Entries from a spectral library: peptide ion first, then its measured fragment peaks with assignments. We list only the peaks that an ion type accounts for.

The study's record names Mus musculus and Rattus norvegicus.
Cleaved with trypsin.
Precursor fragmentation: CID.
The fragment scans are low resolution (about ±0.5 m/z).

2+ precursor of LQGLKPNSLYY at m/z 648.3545
299.18, 13 [b3]
345.15, 39 [y2]
412.31, 20 [b4]
476.37, 15 [b9(2+)]
540.36, 39 [b5]
620.52, 16 [b6-NH3]
756.49, 21 [y6]
820.50, 21 [b8-H2O]
951.64, 100 [b9]
1054.60, 41 [y9]
1114.73, 19 [b10]
Probability correct: 99%

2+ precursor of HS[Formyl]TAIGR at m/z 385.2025
158.03, 5 [y1-NH3]
175.13, 8 [y1]
215.07, 4 [y2-NH3]
225.04, 8 [a2]
232.16, 5 [y2]
253.03, 48 [b2]
416.28, 28 [y4]
425.15, 5 [b4]
510.26, 4 [a5]
517.29, 100 [y5]
518.23, 4 [y5 isotope]
538.30, 6 [b5]
595.25, 4 [b6]
614.35, 19 [y6-H2O]
632.32, 99 [y6]
Probability correct: 90%

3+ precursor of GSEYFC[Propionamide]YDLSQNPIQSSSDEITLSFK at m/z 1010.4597
381.31, 21 [y3]
595.33, 20 [y5]
776.54, 44 [y14(2+)]
833.58, 100 [y15(2+)]
837.46, 18 [y7]
903.42, 22 [b7-H2O]
921.41, 32 [b7]
941.19, 91 [y17(2+)]
952.68, 34 [b16(2+) or y8]
1036.48, 22 [b8]
1039.51, 45 [y9 or b18(2+)]
1055.31, 68 [y19(2+)]
1126.59, 28 [y10]
1127.62, 30 [y20-H2O(2+)]
1136.54, 60 [y20(2+)]
1149.55, 41 [b9]
1150.46, 19 [b9 isotope]
1213.58, 77 [y11]
1217.91, 18 [b21(2+)]
1223.80, 62 [y21(2+)]
1268.92, 26 [b22(2+)]
1297.40, 43 [y22(2+)]
1341.64, 28 [y12]
1342.80, 20 [y12 isotope]
1364.61, 22 [b11]
1478.54, 39 [b12]
1551.88, 18 [y14]
Probability correct: 85%